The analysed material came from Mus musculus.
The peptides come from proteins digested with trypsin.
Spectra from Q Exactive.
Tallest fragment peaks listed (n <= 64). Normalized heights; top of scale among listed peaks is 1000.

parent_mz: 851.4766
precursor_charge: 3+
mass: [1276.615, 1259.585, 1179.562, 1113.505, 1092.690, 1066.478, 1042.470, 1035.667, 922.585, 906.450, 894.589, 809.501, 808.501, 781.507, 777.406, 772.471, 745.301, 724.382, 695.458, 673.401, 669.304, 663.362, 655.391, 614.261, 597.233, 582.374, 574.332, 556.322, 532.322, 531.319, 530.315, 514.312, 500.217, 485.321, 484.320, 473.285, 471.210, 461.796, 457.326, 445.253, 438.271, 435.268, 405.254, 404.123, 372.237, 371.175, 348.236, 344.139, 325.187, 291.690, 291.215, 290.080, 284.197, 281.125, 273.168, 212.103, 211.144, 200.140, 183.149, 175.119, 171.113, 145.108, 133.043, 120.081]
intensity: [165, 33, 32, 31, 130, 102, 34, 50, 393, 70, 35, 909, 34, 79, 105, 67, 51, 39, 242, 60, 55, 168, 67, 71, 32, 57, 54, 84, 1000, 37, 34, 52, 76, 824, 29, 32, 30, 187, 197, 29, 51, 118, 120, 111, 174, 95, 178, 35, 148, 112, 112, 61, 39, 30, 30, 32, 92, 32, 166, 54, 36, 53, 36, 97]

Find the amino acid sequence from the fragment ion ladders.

The precursor's neutral mass is 2551.408 Da, given m/z 851.4766 and charge 3+.

y series, C-terminal residue first, counted from water plus a proton (19.018):
y1 291.215: +272.197 = K(+144.10)
y2 348.236: +57.021 = G
y3 435.268: +87.032 = S
y4 532.322: +97.054 = P
y5 663.362: +131.040 = M
y6 777.406: +114.044 = N
y7 906.450: +129.044 = E
y8 1066.478: +160.028 = C(+57.02)
y9 1179.562: +113.084 = L/I
y10 1276.615: +97.053 = P
Final y -> MH+: 1275.80 = residues left unassigned

b ions, from the N-terminus, starting at a proton (1.007):
b2 372.237: +371.230 = a gap, perhaps A + R, or L/I + N, or Q + V, after taking off the terminal +144.10
b3 485.321: +113.084 = L/I
b4 582.374: +97.053 = P
b5 695.458: +113.084 = L/I
b6 809.501: +114.043 = N
b7 922.585: +113.084 = L/I
b8 1035.667: +113.082 = L/I
b9 1092.690: +57.023 = G

Between the cleavages of b 1092.690 and y 1276.615, by the precursor mass: 184.12 = a gap, perhaps A + L/I

What the steps support is [371.230 Da]LPLNLLG[184.12 Da]PLC(cam)ENMPSGK(itraq4); they leave the rest open. Read L as L or I.

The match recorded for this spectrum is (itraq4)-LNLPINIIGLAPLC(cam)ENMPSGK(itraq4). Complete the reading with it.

(itraq4)-LN accounts for the 371.230 gap (calc. 371.229).
LA accounts for the 184.12 gap (calc. 184.121).
Peptide mass: 2551.411 Da (calculated).

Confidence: near certain, 99%
Identified fragments: 133.04 = immonium C(cam), 145.11 = intact tag, 171.11 = int(IG), 183.15 = int(LP-CO), 211.14 = int(LP), 284.20 = int(IIG), 290.08 = int(C(cam)E), 291.22 = y1, 325.19 = int(NLP), 348.24 = y2, 371.18 = int(PLC(cam)), 372.24 = b2, 404.12 = int(C(cam)EN), 435.27 = y3, 438.27 = int(NLPI), 457.33 = a3, 485.32 = b3, 500.22 = int(PLC(cam)E), 514.31 = y4-H2O, 532.32 = y4, 582.37 = b4, 614.26 = int(PLC(cam)EN), 663.36 = y5, 695.46 = b5, 745.30 = int(PLC(cam)ENM), 777.41 = y6, 781.51 = a6, 809.50 = b6, 894.59 = a7, 906.45 = y7, 922.59 = b7, 1035.67 = b8, 1066.48 = y8, 1092.69 = b9, 1179.56 = y9, 1259.59 = y10-NH3, 1276.62 = y10